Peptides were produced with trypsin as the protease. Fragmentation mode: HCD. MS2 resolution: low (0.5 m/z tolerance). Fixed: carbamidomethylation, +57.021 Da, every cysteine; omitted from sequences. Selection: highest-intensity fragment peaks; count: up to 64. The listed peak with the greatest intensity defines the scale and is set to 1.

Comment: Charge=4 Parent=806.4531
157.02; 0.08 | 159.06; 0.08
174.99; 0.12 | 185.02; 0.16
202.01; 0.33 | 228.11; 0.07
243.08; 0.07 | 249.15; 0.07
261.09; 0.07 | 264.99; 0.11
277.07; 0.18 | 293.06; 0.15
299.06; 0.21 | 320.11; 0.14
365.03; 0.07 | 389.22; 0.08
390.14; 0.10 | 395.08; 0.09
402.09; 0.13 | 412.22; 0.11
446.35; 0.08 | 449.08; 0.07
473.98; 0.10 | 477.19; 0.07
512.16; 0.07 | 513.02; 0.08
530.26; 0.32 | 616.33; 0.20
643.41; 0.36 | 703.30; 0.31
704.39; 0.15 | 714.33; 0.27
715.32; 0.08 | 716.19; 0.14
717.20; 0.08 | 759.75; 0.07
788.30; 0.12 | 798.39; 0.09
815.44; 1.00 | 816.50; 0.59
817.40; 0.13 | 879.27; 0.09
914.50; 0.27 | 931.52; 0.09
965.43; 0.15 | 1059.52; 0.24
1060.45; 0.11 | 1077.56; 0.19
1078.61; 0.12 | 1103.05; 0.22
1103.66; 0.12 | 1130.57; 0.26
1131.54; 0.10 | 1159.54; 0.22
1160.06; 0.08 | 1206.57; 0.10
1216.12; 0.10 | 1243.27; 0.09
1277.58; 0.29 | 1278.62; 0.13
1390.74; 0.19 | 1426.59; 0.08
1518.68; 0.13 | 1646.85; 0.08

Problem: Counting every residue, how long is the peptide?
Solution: 30 residues.

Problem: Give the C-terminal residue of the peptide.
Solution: Arginine, i.e. R.

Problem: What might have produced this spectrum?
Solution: SNYELNAILFQLGIKKIFAGADLSGITGIR (99%)

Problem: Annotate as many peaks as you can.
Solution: y(1) +R = 174.99, y(4) +TGI = 446.35, y(6) +GI = 616.33, y(7) +S = 703.30, y(9) +DL = 931.52, y(11) +GA = 1059.52, y(11)^2+ = 530.26, y(12) +A = 1130.57, y(13) +F = 1277.58, y(14) +I = 1390.74, y(15) +K = 1518.68, y(15)^2+ = 759.75, y(16) +K = 1646.85, y(19)^2+ +LGI = 965.43, y(21)^2+ +FQ = 1103.05, y(22)^2+ +L = 1159.54, y(23)^2+ +I = 1216.12, b(2) +SN = 202.01, b(3) +Y = 365.03, y(1)-H2O = 157.02, y(8)-H2O = 798.39, y(9)-NH3 = 914.50, b(2)-NH3 = 185.02, b(4)-NH3 = 477.19, y(16)-H2O^2+ or y(16)-NH3^2+ = 815.44, y(7) iso1 = 704.39, y(11) iso1 = 1060.45, y(12) iso1 = 1131.54, y(13) iso1 = 1278.62

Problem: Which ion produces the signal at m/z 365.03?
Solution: For m/z 365.03, the assignment is b(3): the first 3 residues (SNY), charge 1+.

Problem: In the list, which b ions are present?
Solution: b2 and b3.

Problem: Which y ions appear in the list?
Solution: y1, y4, y6, y7, y9, y11, y12, y13, y14, y15, y16, y19, y21, y22 and y23.